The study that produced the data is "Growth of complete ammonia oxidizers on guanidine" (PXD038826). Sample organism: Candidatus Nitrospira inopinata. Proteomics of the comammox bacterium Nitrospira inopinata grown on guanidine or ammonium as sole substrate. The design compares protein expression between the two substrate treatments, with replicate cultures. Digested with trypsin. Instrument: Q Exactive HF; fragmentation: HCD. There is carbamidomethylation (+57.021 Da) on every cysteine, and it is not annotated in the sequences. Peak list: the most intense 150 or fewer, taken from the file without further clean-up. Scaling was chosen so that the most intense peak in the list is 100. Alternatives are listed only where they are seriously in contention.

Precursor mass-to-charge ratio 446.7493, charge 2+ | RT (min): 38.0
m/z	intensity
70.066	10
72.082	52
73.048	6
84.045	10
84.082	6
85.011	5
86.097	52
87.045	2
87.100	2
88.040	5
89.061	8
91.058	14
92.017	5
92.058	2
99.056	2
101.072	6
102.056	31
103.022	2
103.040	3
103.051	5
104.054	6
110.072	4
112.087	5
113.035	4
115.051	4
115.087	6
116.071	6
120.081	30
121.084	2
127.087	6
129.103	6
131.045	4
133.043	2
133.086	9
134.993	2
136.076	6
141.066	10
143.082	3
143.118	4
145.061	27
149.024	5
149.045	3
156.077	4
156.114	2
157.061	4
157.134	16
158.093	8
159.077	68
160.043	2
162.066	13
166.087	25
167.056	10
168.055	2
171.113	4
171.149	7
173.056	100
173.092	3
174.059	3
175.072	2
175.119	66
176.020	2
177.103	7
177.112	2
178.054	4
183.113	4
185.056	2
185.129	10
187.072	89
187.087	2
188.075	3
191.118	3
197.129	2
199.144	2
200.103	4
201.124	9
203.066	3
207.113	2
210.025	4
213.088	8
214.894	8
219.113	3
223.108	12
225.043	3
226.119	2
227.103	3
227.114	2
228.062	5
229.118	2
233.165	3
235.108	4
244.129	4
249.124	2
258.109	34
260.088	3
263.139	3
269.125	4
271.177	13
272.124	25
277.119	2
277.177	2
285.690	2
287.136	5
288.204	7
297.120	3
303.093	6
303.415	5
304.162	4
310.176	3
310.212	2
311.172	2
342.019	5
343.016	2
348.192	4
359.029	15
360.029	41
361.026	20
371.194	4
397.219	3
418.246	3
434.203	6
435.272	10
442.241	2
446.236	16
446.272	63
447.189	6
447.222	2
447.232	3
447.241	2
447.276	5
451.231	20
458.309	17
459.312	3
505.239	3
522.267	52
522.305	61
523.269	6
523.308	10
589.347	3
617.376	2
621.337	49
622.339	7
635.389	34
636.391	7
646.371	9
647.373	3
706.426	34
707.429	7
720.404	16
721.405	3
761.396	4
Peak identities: 86.097 (immonium L/I), 87.100 (immonium L/I isotope), 88.040 (a1), 112.087 (immonium R-NH3), 120.081 (immonium F), 121.084 (immonium F isotope), 158.093 (y1-NH3), 159.077 (a2), 175.119 (y1), 187.072 (b2), 188.075 (b2 isotope), 258.109 (b3), 271.177 (y2-NH3), 288.204 (y2), 348.192 (internal LSF), 371.194 (b4), 418.246 (y3-NH3), 435.272 (y3), 522.305 (y4), 523.308 (y4 isotope), 617.376 (y5-H2O), 635.389 (y5), 636.391 (y5 isotope), 706.426 (y6), 707.429 (y6 isotope)
Proposed sequence: DAALSFIR, 99%
Modified residues: none; Theoretical neutral mass: 891.4814 Da; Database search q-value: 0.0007; Protein match: Peptidase M24 (NITINOP_1087, A0A0S4KSD3); Location: 284-291; Taxon: Candidatus Nitrospira